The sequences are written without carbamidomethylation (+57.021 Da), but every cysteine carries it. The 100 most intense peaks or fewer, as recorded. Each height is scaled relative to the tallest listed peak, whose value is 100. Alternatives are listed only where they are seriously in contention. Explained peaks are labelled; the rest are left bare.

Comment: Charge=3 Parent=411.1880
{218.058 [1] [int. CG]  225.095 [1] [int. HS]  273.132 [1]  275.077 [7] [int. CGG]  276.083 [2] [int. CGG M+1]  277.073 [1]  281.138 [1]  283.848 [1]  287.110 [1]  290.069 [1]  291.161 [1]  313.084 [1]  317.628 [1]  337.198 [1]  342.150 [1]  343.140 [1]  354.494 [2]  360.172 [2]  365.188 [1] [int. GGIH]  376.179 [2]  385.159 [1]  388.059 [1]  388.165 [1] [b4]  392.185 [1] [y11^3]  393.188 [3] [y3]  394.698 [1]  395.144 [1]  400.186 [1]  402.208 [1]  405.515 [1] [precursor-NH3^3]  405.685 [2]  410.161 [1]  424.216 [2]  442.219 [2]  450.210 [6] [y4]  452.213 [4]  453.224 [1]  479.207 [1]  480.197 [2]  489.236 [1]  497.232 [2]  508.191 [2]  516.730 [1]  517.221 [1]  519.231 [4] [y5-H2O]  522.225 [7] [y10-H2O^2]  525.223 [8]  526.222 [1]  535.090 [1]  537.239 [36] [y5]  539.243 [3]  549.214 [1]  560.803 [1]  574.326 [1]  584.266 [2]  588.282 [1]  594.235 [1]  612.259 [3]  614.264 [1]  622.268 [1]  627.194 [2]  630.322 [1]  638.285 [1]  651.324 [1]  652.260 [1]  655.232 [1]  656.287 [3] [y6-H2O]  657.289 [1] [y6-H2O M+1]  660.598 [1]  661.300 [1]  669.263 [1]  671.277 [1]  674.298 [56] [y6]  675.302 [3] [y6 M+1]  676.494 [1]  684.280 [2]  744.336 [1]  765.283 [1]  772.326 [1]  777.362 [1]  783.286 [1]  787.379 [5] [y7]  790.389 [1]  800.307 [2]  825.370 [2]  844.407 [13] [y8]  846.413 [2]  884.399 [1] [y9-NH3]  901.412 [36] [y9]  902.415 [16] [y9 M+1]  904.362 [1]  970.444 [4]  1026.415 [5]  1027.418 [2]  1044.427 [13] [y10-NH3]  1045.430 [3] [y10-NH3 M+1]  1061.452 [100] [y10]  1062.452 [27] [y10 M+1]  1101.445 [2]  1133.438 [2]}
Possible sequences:
#1 GLCGGIHSGMSR (secure, 99%)
PTMs: only the fixed ones
Theoretical neutral mass: 1230.5598 Da
Bonds covered: 9 of 11
Protein: ATP synthase subunit gamma (PDIGIT_LOCUS2127, A0A9W4U644)
Residues: 109-120
Precursor neutral mass: 1230.542 Da

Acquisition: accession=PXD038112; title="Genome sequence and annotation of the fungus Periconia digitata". The sample was prepared from Periconia digitata. The sample: strain: Y3 (CNCM I-4278); material: mycelium. The enzyme used for digestion was trypsin. Analysis was carried out on timsTOF Pro.